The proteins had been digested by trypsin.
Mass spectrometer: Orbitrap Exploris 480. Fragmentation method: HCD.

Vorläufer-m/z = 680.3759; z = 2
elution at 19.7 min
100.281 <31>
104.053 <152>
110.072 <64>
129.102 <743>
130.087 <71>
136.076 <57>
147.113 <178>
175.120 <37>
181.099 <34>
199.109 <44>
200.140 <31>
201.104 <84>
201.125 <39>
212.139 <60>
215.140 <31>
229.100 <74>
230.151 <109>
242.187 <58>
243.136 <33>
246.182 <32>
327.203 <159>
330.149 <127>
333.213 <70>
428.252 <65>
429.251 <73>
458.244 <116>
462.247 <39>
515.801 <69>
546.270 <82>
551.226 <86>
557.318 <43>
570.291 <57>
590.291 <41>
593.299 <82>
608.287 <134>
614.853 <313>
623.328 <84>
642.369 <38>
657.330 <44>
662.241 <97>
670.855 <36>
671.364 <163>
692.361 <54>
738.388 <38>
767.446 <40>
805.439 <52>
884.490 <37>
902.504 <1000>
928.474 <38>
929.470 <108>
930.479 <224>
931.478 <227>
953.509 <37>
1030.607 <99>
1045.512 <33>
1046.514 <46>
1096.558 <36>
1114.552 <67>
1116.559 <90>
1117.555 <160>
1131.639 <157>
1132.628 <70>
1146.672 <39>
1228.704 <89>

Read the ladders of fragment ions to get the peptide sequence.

With a charge of 2+, the precursor at m/z 680.3759 amounts to 1358.737 Da as a neutral molecule.

y series (read from the C-terminus; start 19.018, water plus a proton):
y1 147.113: +128.095 = K
y2 246.182: +99.069 = V
y3 333.213: +87.031 = S
y4 462.247: +129.034 = E
y5 593.299: +131.052 = M
y6 692.361: +99.062 = V
y7 805.439: +113.078 = L/I
y8 902.504: +97.065 = P
y9 1030.607: +128.103 = K
y10 1131.639: +101.032 = T
y11 1228.704: +97.065 = P
From the last y ion to the whole peptide (MH+): 131.04 = M

For the b series, read from the N-terminus and start from a proton (1.007):
b2 229.100: +228.093 = possibly D + L/I, or E + V, or M + P, or N + N (order not shown)
b3 330.149: +101.049 = T
b4 458.244: +128.095 = K
b? 767.446: +309.202 = an open gap
b? 1114.552: +347.106 = an open gap
Gap between the last b ion and the whole peptide (MH+, less water): 227.18 = possibly K + V (order not shown)

Calculated mass 1358.730 Da; matched peptide MPTKPLVMESVK. The ladders do not distinguish L from I.

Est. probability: 99%
Peak annotations: 147.113 y1; 246.182 y2; 333.213 y3; 462.247 y4; 593.299 y5; 692.361 y6; 805.439 y7; 902.504 y8; 1030.607 y9; 515.801 y9 2+; 1131.639 y10; 1228.704 y11; 614.853 y11 2+; 229.100 b2; 330.149 b3; 458.244 b4; 767.446 b7; 1114.552 b10; 129.102 y1-H2O; 130.087 y1-NH3; 884.490 y8-H2O; 557.318 y10-H2O 2+; 1096.558 b10-H2O; 201.104 a2; 671.364 parent-H2O 2+; 181.099 internal PT-H2O; 199.109 internal PT; 212.139 internal TK-H2O; 230.151 internal TK; 327.203 internal PTK; 657.330 internal PLVMES; 104.053 imm M